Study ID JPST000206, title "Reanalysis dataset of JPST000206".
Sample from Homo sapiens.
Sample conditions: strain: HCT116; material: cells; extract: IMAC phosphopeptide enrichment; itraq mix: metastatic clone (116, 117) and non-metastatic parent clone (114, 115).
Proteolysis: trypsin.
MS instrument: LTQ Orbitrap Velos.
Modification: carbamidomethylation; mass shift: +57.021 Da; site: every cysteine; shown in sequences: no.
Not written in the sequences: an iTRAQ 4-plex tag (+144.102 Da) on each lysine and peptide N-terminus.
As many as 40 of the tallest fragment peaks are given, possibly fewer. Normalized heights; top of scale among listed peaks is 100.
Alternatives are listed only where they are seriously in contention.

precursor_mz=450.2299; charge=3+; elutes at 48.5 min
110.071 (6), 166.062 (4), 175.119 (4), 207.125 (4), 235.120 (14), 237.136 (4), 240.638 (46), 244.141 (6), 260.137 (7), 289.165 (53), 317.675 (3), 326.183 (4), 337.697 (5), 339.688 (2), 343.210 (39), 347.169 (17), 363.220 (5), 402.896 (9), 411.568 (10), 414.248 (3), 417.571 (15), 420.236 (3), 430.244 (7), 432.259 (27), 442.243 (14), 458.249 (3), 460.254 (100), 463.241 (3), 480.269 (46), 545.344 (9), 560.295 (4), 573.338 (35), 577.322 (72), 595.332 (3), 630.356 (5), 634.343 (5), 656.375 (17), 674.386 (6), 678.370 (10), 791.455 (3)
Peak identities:
175.119	y1+
260.137	b1+
347.169	b2+
460.254	b3+
573.338	b4+
674.386	b5+
244.141	y2-H3PO4+
343.210	y3-H3PO4+
480.269	y4-H3PO4+
240.638	y4-H3PO4++
577.322	y5-H3PO4+
289.165	y5-H3PO4++
678.370	y6-H3PO4+
339.688	y6-H3PO4++
791.455	y7-H3PO4+
442.243	b3-H2O+
656.375	b5-H2O+
432.259	a3+
545.344	a4+
417.571	prec-H3PO4+++
207.125	int(PH-CO)
235.120	int(PH)
237.136	int(HV)
110.071	immonium H
Peptide call: DSLITPHVS(ph)R
How sure: high, 99%
Formula: C52[13C]3H94N16[15N]O20P
Monoisotopic mass: 1347.6670 Da
Residues the ladder does not order: P6-S9